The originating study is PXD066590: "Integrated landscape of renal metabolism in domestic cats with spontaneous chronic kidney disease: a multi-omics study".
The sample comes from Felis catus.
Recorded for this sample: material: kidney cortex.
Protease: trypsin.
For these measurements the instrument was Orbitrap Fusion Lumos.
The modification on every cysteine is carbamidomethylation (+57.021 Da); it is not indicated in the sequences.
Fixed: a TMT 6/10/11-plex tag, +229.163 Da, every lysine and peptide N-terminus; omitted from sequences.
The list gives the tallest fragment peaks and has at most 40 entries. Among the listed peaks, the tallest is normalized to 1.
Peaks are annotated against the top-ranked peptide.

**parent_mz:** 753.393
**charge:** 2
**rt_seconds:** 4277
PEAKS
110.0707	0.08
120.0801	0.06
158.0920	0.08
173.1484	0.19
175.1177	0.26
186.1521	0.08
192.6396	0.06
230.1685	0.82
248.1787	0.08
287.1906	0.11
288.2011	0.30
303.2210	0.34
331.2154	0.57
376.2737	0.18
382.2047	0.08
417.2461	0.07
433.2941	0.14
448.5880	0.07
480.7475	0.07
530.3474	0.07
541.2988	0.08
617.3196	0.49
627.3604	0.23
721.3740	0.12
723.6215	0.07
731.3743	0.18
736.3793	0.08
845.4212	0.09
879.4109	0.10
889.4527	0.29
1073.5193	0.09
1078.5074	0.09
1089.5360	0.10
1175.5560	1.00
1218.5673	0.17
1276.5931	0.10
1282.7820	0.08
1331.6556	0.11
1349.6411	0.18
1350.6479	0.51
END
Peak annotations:
| m/z | ion |
|---|---|
| 175.1177 | y1 +R |
| 288.2011 | y2 +L |
| 417.2461 | y3 +E |
| 617.3196 | y5 +AE |
| 879.4109 | y7 +FD |
| 1078.5074 | y9 +AQ |
| 1175.5560 | y10 +P |
| 331.2154 | b1 +T |
| 627.3604 | b4 +PAQ |
| 889.4527 | b6 +FD |
| 1089.5360 | b8 +AE |
| 1218.5673 | b9 +E |
| 1331.6556 | b10 +L |
| 158.0920 | y1-NH3 |
| 303.2210 | a1 |
| 120.0801 | Imm-F |
| 230.1685 | cleaved tag |
Possible sequences:
  TPAQFDAEELR 0.99
Mods: only the fixed ones | Elemental formula: C63[13C]4H105N16[15N]O22 | Calculated monoisotopic mass: 1504.7725 Da | Matched intensity: 65% | Bond coverage: 7 of 10 | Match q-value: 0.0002 | Residues whose order the peaks leave open: A3-Q4, F5-D6, A7-E8